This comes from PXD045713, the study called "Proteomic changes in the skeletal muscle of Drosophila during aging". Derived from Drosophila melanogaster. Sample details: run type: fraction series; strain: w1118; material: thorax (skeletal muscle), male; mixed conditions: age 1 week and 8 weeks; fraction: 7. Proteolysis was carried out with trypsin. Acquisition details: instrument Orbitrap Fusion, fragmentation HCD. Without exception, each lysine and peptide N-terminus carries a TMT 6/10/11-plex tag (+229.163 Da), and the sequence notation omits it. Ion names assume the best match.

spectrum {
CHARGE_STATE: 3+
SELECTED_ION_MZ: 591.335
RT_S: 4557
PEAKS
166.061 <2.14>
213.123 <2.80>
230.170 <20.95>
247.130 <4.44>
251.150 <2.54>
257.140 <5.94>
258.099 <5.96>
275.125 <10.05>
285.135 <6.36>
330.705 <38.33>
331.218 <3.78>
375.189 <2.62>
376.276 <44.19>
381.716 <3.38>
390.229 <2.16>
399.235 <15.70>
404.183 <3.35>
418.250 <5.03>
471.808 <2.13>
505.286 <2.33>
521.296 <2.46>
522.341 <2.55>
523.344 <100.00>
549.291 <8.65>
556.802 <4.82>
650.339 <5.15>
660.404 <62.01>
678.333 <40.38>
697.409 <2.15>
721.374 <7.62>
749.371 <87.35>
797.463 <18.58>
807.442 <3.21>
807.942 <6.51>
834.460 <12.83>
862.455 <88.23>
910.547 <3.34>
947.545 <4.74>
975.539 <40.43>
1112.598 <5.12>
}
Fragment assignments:
| m/z | ion |
|---|---|
| 376.276 | y1+ |
| 523.344 | y2+ |
| 660.404 | y3+ |
| 330.705 | y3++ |
| 797.463 | y4+ |
| 399.235 | y4++ |
| 910.547 | y5+ |
| 331.218 | b1+ |
| 418.250 | b2+ |
| 549.291 | b3+ |
| 678.333 | b4+ |
| 749.371 | b5+ |
| 862.455 | b6+ |
| 975.539 | b7+ |
| 1112.598 | b8+ |
| 556.802 | b8++ |
| 521.296 | a3+ |
| 650.339 | a4+ |
| 721.374 | a5+ |
| 834.460 | a6+ |
| 947.545 | a7+ |
| 247.130 | int. HH-CO |
| 251.150 | int. IH |
| 257.140 | int. HF-CO |
| 275.125 | int. HH |
| 285.135 | int. HF |
| 230.170 | intact tag |
Peptide matches:
1. TSMEALIHHFK | 99%
Modifications: only the fixed ones
Molecular formula: C75[13C]8H132N18[15N]2O20S
Monoisotopic mass: 1770.9857 Da
Explained intensity: 94%
Bond coverage: 10 of 10
Neutral mass: 1770.983 Da
Residues whose order the peaks leave open: none